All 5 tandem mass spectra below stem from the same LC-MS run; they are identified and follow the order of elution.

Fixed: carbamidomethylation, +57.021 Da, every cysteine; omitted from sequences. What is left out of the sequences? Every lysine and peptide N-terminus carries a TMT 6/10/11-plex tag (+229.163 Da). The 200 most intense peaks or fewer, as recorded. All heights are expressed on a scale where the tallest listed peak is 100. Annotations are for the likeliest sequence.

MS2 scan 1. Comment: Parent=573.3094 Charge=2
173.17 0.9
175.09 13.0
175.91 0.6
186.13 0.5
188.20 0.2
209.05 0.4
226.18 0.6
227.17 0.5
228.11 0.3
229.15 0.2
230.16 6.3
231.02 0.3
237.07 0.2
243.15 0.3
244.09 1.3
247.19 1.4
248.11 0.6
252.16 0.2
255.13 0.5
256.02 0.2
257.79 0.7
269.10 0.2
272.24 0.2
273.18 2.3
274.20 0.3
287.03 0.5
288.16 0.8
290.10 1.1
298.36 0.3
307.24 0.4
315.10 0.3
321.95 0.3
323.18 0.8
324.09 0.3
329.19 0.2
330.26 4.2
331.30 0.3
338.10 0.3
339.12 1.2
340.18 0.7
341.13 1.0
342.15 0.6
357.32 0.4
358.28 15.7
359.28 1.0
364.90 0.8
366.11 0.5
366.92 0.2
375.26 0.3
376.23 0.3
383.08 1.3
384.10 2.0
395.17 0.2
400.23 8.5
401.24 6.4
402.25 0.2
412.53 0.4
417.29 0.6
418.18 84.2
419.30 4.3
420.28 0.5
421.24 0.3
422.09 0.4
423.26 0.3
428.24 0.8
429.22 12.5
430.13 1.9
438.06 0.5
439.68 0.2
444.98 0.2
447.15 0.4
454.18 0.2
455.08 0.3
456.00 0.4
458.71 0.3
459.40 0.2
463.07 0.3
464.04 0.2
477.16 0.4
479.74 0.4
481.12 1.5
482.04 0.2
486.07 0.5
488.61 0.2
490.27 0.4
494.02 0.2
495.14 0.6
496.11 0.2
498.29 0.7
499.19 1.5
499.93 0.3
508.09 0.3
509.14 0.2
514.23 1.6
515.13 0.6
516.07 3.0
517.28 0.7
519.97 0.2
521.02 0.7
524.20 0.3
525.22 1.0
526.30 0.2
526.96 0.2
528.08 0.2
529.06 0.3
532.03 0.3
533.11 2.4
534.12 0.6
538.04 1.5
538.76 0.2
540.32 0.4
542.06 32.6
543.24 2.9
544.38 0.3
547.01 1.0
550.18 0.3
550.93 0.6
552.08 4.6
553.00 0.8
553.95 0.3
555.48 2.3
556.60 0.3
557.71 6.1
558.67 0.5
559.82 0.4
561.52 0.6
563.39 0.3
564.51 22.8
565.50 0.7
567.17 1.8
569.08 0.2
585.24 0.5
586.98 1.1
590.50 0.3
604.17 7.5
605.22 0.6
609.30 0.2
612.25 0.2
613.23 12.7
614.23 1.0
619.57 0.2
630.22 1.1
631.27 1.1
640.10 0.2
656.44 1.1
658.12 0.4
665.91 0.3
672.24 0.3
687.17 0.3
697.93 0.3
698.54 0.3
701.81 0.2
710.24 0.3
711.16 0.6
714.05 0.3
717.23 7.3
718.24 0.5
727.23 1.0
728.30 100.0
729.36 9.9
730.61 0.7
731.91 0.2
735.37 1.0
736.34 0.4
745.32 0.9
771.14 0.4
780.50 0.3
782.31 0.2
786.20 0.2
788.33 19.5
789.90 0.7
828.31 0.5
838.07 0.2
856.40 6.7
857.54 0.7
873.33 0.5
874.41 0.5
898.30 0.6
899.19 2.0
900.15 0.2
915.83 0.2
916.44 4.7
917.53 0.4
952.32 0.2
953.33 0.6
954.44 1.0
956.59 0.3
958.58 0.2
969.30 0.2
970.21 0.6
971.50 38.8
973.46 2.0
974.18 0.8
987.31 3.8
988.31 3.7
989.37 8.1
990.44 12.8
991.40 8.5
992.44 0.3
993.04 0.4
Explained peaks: 175.09 -> y(1)+; 418.18 -> y(3)+; 533.11 -> y(4)+; 604.17 -> y(5)+; 717.23 -> y(6)+; 788.33 -> y(7)+; 358.28 -> b(1)+; 429.22 -> b(2)+; 613.23 -> b(4)+; 728.30 -> b(5)+; 856.40 -> b(6)+; 971.50 -> b(7)+; 273.18 -> y(2)-NH3+; 400.23 -> y(3)-H2O+; 516.07 -> y(4)-NH3+; 330.26 -> a(1)+; 564.51 -> prec-H2O++; 359.28 -> b(1)+ isotope; 419.30 -> y(3)+ isotope; 430.13 -> b(2)+ isotope; 534.12 -> y(4)+ isotope; 605.22 -> y(5)+ isotope; 614.23 -> b(4)+ isotope; 718.24 -> y(6)+ isotope; 729.36 -> b(5)+ isotope; 857.54 -> b(6)+ isotope
Sequences that fit: {"QAIADQDR": "99%"}
Theoretical neutral mass: 1144.6039 Da | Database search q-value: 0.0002 | Organism: Paratrimastix pyriformis

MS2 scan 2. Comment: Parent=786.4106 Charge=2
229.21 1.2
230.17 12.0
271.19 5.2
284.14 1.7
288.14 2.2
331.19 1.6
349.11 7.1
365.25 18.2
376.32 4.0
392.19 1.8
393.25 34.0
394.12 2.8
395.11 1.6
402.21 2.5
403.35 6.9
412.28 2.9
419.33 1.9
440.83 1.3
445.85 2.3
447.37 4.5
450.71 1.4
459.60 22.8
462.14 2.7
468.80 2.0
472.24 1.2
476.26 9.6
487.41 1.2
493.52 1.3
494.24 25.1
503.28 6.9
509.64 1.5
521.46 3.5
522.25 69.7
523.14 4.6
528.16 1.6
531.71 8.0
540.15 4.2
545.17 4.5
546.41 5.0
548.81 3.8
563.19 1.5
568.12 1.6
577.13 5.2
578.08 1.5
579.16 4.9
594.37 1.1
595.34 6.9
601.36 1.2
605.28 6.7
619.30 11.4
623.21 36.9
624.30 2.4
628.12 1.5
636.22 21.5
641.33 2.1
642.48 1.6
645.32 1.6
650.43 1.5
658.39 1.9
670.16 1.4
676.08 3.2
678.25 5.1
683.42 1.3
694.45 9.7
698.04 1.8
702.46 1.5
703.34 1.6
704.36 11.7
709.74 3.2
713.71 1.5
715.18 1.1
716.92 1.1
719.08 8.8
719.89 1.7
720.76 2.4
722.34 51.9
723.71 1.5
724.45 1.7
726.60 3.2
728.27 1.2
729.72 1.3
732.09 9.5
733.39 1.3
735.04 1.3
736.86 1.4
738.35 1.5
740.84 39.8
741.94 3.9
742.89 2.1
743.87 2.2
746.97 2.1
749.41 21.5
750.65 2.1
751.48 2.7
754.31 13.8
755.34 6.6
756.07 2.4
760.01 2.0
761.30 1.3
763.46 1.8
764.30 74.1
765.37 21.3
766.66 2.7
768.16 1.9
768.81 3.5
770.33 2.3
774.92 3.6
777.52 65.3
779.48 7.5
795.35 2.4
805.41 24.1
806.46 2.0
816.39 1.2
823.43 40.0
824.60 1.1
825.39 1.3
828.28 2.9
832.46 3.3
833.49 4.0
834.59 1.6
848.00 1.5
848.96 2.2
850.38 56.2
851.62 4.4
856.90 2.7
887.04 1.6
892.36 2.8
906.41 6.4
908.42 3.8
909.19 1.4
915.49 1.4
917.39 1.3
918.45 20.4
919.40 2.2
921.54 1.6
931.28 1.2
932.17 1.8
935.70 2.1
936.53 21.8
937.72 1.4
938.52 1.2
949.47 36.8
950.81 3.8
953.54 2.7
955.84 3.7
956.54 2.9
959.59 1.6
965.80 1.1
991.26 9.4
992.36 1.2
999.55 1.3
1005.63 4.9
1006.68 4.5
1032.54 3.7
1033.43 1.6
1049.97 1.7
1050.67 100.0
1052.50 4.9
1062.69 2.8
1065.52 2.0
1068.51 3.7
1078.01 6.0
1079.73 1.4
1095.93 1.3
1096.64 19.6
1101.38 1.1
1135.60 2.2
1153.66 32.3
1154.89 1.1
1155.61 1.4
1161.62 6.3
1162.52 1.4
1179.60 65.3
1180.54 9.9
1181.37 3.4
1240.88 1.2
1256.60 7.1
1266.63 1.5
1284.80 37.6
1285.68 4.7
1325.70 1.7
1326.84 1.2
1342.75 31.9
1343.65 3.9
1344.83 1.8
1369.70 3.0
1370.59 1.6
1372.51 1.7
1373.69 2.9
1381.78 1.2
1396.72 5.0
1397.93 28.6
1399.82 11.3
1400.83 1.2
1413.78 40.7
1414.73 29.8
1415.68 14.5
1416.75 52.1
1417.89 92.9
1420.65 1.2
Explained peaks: 288.14 -> y(2)+; 476.26 -> y(4)+; 636.22 -> y(5)+; 749.41 -> y(6)+; 850.38 -> y(7)+; 949.47 -> y(8)+; 1050.67 -> y(9)+; 1179.60 -> y(10)+; 393.25 -> b(1)+; 522.25 -> b(2)+; 623.21 -> b(3)+; 722.34 -> b(4)+; 823.43 -> b(5)+; 936.53 -> b(6)+; 1096.64 -> b(7)+; 1153.66 -> b(8)+; 271.19 -> y(2)-NH3+; 402.21 -> y(3)-NH3+; 619.30 -> y(5)-NH3+; 832.46 -> y(7)-H2O+; 833.49 -> y(7)-NH3+; 1032.54 -> y(9)-H2O+; 1161.62 -> y(10)-H2O+; 605.28 -> b(3)-H2O+; 704.36 -> b(4)-H2O+; 805.41 -> b(5)-H2O+; 918.45 -> b(6)-H2O+; 1135.60 -> b(8)-H2O+; 365.25 -> a(1)+; 494.24 -> a(2)+; 595.34 -> a(3)+; 694.45 -> a(4)+; 1256.60 -> a(9)+; 1369.70 -> a(10)+; 777.52 -> prec-H2O++; 394.12 -> b(1)+ isotope; 523.14 -> b(2)+ isotope; 624.30 -> b(3)+ isotope; 806.46 -> b(5)-H2O+ isotope; 824.60 -> b(5)+ isotope; 834.59 -> y(7)-NH3+ isotope; 919.40 -> b(6)-H2O+ isotope; 937.72 -> b(6)+ isotope; 1033.43 -> y(9)-H2O+ isotope; 1180.54 -> y(10)+ isotope
Sequences that fit: {"YETVTLCGMIR": "99%"}
Theoretical neutral mass: 1570.8050 Da | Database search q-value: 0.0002 | Organism: Paratrimastix pyriformis

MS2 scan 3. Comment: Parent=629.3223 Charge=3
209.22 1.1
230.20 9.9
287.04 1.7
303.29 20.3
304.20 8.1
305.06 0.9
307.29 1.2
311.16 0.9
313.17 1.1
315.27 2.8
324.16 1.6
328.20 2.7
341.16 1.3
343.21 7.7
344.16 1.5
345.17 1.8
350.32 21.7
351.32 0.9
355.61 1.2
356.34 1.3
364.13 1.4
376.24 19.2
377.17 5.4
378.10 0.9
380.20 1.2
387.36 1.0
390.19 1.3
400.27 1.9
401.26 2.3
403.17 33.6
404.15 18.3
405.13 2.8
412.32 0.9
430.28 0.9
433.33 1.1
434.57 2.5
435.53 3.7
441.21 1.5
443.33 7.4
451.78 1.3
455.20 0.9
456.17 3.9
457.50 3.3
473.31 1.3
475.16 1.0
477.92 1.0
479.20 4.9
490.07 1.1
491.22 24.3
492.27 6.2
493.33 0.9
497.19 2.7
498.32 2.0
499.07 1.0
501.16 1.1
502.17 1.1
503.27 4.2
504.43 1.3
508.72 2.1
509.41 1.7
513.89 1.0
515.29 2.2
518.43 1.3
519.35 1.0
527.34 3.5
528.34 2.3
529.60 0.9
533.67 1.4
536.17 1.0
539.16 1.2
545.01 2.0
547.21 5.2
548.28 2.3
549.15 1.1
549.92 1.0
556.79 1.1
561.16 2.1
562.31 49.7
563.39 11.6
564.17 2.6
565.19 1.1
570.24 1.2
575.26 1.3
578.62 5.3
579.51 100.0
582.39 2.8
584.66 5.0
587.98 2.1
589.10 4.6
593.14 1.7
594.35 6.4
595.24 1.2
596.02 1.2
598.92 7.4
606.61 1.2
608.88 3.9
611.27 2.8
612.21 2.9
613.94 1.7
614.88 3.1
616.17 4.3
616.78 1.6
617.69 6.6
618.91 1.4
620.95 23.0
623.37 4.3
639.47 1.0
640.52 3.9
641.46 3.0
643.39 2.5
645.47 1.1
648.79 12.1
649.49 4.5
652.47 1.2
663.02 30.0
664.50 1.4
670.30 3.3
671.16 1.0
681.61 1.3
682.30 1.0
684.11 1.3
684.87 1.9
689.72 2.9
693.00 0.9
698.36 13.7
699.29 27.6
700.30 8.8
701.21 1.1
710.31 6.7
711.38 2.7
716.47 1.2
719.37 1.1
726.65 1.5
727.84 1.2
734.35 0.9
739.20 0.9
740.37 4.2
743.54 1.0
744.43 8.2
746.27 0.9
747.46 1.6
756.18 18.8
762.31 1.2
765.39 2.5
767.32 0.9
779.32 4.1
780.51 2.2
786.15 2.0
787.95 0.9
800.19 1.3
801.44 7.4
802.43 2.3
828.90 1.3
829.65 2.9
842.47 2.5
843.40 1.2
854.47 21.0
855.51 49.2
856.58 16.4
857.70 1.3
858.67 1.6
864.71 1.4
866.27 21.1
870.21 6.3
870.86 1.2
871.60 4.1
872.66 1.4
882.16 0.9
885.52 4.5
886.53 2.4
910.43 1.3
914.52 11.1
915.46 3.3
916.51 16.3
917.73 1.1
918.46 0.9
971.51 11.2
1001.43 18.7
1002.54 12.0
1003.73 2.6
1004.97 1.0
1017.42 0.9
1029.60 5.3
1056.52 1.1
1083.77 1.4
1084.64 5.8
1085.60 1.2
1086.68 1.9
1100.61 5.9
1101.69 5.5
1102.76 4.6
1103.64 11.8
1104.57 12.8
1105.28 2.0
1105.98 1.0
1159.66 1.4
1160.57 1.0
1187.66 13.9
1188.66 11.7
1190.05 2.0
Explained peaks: 376.24 -> y(1)+; 491.22 -> y(2)+; 562.31 -> y(3)+; 699.29 -> y(4)+; 350.32 -> y(4)++; 885.52 -> y(5)+; 443.33 -> y(5)++; 508.72 -> y(6)++; 670.30 -> y(8)++; 547.21 -> b(3)+; 710.31 -> b(4)+; 1001.43 -> b(6)+; 1187.66 -> b(7)+; 663.02 -> b(8)++; 698.36 -> b(9)++; 756.18 -> b(10)++; 377.17 -> y(1)+ isotope; 548.28 -> b(3)+ isotope; 563.39 -> y(3)+ isotope; 700.30 -> y(4)+ isotope; 711.38 -> b(4)+ isotope; 886.53 -> y(5)+ isotope; 1002.54 -> b(6)+ isotope; 1188.66 -> b(7)+ isotope
Sequences that fit: {"GLFYCMWHADK": "99%"}
Theoretical neutral mass: 1884.9421 Da | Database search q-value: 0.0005 | Organism: Paratrimastix pyriformis

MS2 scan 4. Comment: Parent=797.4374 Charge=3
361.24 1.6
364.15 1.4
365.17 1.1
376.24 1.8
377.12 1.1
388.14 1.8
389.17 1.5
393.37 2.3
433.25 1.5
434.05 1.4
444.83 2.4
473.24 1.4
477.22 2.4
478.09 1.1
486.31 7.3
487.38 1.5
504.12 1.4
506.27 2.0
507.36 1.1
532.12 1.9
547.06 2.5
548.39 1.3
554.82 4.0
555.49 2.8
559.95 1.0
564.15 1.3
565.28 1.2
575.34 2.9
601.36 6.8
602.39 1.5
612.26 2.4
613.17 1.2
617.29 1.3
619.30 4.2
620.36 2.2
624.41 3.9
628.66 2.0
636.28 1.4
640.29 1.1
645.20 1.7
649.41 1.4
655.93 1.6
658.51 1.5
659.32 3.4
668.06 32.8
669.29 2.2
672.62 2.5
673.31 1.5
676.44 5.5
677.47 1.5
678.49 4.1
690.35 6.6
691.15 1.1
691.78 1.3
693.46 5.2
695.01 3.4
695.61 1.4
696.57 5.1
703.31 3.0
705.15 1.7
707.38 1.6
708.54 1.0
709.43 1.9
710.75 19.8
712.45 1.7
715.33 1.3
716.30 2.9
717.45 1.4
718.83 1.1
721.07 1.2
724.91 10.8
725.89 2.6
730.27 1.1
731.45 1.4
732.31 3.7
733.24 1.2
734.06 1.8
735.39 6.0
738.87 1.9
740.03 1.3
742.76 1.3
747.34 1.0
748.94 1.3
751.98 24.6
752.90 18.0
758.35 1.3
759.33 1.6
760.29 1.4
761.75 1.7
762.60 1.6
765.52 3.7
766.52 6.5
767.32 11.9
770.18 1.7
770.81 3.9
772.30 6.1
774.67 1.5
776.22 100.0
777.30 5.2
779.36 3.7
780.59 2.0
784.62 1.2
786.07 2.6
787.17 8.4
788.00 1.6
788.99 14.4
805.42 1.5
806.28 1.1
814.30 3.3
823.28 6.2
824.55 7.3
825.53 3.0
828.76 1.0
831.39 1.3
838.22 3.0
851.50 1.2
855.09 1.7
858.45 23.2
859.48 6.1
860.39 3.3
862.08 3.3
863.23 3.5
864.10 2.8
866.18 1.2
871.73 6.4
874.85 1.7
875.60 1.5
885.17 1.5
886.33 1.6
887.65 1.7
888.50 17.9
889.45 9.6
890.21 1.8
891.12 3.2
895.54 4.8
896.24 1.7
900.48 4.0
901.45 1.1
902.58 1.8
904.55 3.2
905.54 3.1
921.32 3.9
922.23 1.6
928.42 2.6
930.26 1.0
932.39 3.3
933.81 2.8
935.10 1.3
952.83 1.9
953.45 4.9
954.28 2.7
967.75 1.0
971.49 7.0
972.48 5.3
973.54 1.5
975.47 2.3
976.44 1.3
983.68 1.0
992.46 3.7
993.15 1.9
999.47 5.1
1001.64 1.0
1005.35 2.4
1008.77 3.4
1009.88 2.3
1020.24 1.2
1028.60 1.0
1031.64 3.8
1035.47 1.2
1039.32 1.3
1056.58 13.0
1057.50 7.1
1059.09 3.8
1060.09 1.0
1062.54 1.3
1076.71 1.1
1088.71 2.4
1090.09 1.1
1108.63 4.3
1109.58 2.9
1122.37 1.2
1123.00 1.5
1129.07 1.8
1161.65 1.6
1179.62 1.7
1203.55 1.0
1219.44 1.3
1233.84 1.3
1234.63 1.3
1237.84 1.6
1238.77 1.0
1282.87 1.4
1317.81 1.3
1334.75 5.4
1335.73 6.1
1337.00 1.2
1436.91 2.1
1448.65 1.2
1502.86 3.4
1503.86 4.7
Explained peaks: 601.36 -> y(5)+; 716.30 -> y(6)+; 858.45 -> y(8)+; 971.49 -> y(9)+; 554.82 -> y(10)++; 619.30 -> y(11)++; 1334.75 -> y(12)+; 668.06 -> y(12)++; 703.31 -> y(13)++; 1502.86 -> y(14)+; 751.98 -> y(14)++; 676.44 -> b(4)+; 888.50 -> b(6)+; 1056.58 -> b(8)+; 710.75 -> b(11)++; 767.32 -> b(12)++; 895.54 -> b(15)++; 1059.09 -> b(18)++; 602.39 -> y(5)+ isotope; 677.47 -> b(4)+ isotope; 717.45 -> y(6)+ isotope; 859.48 -> y(8)+ isotope; 889.45 -> b(6)+ isotope; 972.48 -> y(9)+ isotope; 1057.50 -> b(8)+ isotope
Sequences that fit: {"M(ox)AVEVLPAPEHLAADDLVVR": "99%"}
Theoretical neutral mass: 2389.2878 Da | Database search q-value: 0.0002 | Organism: Paratrimastix pyriformis

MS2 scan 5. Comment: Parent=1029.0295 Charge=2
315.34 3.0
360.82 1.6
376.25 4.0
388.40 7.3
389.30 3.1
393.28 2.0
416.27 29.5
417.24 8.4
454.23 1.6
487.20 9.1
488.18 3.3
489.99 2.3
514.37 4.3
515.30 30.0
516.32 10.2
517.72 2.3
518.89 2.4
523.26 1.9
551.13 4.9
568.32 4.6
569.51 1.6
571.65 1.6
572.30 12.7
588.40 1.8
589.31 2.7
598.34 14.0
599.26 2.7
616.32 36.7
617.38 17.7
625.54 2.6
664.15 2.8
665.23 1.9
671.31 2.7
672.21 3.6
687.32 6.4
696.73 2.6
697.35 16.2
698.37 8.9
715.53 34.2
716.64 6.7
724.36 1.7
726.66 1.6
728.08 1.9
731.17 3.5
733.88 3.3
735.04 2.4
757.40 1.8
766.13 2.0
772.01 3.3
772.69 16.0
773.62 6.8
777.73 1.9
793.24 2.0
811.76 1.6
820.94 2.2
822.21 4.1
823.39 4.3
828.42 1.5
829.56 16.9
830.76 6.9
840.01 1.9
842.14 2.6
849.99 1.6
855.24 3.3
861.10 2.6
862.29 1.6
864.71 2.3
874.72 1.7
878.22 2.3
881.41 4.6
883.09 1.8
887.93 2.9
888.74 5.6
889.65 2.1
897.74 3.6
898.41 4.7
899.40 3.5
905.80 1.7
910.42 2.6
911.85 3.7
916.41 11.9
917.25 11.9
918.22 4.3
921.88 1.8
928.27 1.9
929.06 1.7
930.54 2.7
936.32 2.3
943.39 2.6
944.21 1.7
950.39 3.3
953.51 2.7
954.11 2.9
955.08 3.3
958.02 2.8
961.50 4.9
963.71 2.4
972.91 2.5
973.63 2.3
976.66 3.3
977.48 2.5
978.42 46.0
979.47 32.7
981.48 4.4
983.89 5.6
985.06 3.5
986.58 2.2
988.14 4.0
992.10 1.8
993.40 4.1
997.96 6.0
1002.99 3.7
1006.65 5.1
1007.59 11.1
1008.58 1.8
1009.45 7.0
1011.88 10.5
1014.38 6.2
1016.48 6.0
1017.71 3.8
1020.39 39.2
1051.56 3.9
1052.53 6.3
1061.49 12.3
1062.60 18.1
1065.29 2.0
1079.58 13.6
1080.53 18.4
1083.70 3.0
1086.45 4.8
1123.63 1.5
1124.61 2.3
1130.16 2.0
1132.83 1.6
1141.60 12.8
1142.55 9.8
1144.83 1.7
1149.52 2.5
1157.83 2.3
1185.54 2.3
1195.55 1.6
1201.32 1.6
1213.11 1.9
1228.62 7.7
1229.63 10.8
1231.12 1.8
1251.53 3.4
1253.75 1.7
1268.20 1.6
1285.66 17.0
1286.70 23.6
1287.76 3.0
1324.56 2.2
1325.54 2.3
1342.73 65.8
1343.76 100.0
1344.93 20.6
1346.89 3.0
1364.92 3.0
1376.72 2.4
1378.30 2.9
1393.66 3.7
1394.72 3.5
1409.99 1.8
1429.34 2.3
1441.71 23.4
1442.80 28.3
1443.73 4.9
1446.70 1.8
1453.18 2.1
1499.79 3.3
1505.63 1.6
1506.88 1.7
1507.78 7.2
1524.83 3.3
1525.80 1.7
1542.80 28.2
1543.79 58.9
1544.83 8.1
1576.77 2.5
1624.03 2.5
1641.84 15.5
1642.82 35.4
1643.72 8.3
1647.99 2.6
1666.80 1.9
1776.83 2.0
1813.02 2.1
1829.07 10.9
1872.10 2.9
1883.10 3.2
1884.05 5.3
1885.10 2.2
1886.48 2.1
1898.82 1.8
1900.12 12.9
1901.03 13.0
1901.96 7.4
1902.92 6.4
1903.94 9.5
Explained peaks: 393.28 -> y(3)+; 881.41 -> y(8)+; 978.42 -> y(9)+; 1141.60 -> y(10)+; 1228.62 -> y(11)+; 1285.66 -> y(12)+; 1342.73 -> y(13)+; 1441.71 -> y(14)+; 1542.80 -> y(15)+; 1641.84 -> y(16)+; 416.27 -> b(1)+; 515.30 -> b(2)+; 616.32 -> b(3)+; 715.53 -> b(4)+; 772.69 -> b(5)+; 829.56 -> b(6)+; 916.41 -> b(7)+; 1079.58 -> b(8)+; 1393.66 -> b(11)+; 1883.10 -> b(16)+; 376.25 -> y(3)-NH3+; 961.50 -> y(9)-NH3+; 1124.61 -> y(10)-NH3+; 1524.83 -> y(15)-H2O+; 598.34 -> b(3)-H2O+; 1020.39 -> prec-H2O++; 417.24 -> b(1)+ isotope; 516.32 -> b(2)+ isotope; 599.26 -> b(3)-H2O+ isotope; 617.38 -> b(3)+ isotope; 716.64 -> b(4)+ isotope; 773.62 -> b(5)+ isotope; 979.47 -> y(9)+ isotope; 1142.55 -> y(10)+ isotope; 1394.72 -> b(11)+ isotope
Sequences that fit: {"WVTVGGSYPGCLSAFAR": "99%"}
Theoretical neutral mass: 2056.0403 Da | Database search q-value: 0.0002 | Organism: Paratrimastix pyriformis

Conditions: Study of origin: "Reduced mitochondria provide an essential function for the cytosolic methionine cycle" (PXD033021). Sample origin: Paratrimastix pyriformis. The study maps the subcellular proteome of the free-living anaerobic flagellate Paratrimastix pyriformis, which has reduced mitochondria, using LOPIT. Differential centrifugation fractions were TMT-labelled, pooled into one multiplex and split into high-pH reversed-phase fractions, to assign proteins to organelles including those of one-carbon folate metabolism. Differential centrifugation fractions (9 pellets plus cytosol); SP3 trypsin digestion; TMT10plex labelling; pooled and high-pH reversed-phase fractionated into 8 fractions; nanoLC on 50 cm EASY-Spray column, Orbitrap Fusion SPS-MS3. Conditions of this sample: material: cells; tmt channels: differential centrifugation subcellular fractions (LOPIT). The digestion used trypsin. MS instrument: Orbitrap Fusion | fragmentation: CID. Expect fragment mass errors of up to 0.5 m/z.